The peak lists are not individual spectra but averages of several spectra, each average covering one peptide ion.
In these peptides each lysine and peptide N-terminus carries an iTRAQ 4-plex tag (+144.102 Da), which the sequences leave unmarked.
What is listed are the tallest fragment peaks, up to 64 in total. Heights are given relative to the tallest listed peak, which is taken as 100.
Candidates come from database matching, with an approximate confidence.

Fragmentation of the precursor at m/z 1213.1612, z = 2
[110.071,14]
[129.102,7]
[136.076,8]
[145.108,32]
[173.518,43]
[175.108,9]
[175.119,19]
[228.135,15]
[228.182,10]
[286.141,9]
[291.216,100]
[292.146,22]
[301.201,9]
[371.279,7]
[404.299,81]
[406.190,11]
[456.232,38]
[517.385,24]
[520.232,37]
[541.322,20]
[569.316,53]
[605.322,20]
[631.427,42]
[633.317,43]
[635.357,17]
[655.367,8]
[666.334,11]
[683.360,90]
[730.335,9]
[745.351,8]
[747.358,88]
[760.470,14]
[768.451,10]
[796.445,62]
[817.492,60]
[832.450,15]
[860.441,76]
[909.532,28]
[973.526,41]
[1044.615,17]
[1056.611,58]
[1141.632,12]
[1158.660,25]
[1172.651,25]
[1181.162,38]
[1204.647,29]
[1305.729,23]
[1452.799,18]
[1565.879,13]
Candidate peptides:
- M(ox)NNLNILFFNNLGENILK | confident
PTMs: oxidation on M1
Formula: C104[13C]6H177N27[15N]2O30S
Intensity explained: 84%
Residues the ladder does not order: N11-L12
Fragment assignments:
| m/z | ion |
|---|---|
| 145.108 | cleaved tag |
| 228.135 | int NL |
| 291.216 | y1 |
| 292.146 | b1 |
| 404.299 | y2 |
| 406.190 | b2 |
| 456.232 | b3-CH4SO |
| 517.385 | y3 |
| 520.232 | b3 |
| 569.316 | b4-CH4SO |
| 605.322 | a4 |
| 631.427 | y4 |
| 633.317 | b4 |
| 683.360 | b5-CH4SO |
| 730.335 | b5-NH3 |
| 747.358 | b5 |
| 760.470 | y5 |
| 796.445 | b6-CH4SO |
| 817.492 | y6 |
| 832.450 | a6 |
| 860.441 | b6 |
| 909.532 | b7-CH4SO |
| 973.526 | b7 |
| 1044.615 | y8 |
| 1056.611 | b8-CH4SO |
| 1141.632 | y9-NH3 |
| 1158.660 | y9 |
| 1181.162 | precursor-CH4SO^2+ |
| 1204.647 | precursor-NH3^2+ |
| 1305.729 | y10 |
| 1452.799 | y11 |
| 1565.879 | y12 |

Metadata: Sample organism: Plasmodium falciparum. Note that fragmentation was by HCD.